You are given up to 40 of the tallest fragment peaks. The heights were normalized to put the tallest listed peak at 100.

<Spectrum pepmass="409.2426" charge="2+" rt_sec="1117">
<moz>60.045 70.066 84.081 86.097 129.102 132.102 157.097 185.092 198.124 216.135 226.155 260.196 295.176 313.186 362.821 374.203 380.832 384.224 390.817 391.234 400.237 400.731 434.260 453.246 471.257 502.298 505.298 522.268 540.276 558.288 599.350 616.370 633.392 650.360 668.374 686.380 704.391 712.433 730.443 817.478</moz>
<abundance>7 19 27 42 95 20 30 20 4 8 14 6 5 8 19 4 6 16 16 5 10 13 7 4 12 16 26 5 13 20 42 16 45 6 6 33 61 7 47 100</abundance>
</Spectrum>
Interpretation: SPKASSKL, 0.99
Modifications: none
Calculated mass: 816.4705 Da
Precursor mass error: +0.2 ppm
Order not shown by the fragments: none
Fragment assignments: {"y1+ +L": 132.102, "y2+ +K": 260.196, "y4+ +SS": 434.260, "y5+ +A": 505.298, "y6+ +K": 633.392, "y7+ +P": 730.443, "b2+ +SP": 185.092, "b3+ +K": 313.186, "b4+ +A": 384.224, "b5+ +S": 471.257, "b6+ +S": 558.288, "b7+ +K": 686.380, "y6-NH3+": 616.370, "y7-H2O+": 712.433, "b3-H2O+": 295.176, "b5-H2O+": 453.246, "b6-H2O+": 540.276, "b7-H2O+": 668.374, "a1+": 60.045, "a2+": 157.097, "precursor-H2O++": 400.237, "precursor-NH3++": 400.731, "precursor+": 817.478, "internal SK-H2O": 198.124, "internal SK": 216.135, "internal PK": 226.155, "internal KASS": 374.203, "internal PKASSK": 599.350, "imm(P)": 70.066, "imm(K-NH3)": 84.081, "imm(L/I)": 86.097}

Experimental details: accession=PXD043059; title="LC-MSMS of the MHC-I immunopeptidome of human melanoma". organism=Homo sapiens. Recorded for this sample: extract: MHC class I immunoprecipitated peptides. Sample preparation did not include digestion with a protease. Acquired on orbitrap.